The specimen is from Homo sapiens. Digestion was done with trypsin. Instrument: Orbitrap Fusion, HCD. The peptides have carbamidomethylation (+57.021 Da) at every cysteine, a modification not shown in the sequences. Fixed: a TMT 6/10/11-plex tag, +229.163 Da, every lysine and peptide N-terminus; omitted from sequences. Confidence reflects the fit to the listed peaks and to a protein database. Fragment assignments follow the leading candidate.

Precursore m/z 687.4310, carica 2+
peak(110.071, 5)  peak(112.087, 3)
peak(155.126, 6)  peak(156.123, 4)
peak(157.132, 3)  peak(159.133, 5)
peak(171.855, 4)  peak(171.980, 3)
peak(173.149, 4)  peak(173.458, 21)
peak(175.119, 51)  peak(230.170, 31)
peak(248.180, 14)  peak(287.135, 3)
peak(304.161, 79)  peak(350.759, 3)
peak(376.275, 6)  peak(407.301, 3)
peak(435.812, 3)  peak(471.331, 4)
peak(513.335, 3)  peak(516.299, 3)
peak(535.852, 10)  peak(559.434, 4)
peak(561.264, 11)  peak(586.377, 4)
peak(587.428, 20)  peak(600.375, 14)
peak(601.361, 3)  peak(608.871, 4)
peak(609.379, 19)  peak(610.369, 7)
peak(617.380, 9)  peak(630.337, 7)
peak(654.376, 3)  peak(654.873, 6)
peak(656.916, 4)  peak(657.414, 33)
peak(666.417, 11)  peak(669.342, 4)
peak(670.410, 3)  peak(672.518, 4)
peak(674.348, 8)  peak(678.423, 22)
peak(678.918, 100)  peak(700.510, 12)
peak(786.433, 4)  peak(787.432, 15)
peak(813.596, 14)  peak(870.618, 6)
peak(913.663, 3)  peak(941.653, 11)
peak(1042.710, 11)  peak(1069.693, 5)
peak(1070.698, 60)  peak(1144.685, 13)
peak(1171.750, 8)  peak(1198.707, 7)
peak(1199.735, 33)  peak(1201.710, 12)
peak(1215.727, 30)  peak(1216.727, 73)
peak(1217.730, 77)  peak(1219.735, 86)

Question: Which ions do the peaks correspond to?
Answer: 175.119: y1 +R; 304.161: y2 +E; 561.264: y5 +GAE; 674.348: y6 +L; 787.432: y7 +L; 587.428: b1 +K; 700.510: b2 +L; 813.596: b3 +L; 870.618: b4 +G; 435.812: b4²⁺; 941.653: b5 +A; 471.331: b5²⁺; 1070.698: b6 +E; 535.852: b6²⁺; 1199.735: b7 +E; 600.375: b7²⁺; 287.135: y2-NH3; 559.434: a1; 672.518: a2; 913.663: a5; 1171.750: a7; 678.423: p-H2O²⁺; 678.918: p-NH3²⁺; 112.087: imm(R-NH3); 230.170: whole tag

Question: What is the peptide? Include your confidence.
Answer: KLLGAEER
Confidence: confident
Competing matches: none in contention

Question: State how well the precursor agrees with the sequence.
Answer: Calc. m/z 687.4295, error +2.2 ppm.

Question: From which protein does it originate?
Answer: Septin-4 (SEPTIN4, O43236), residues 174 to 181.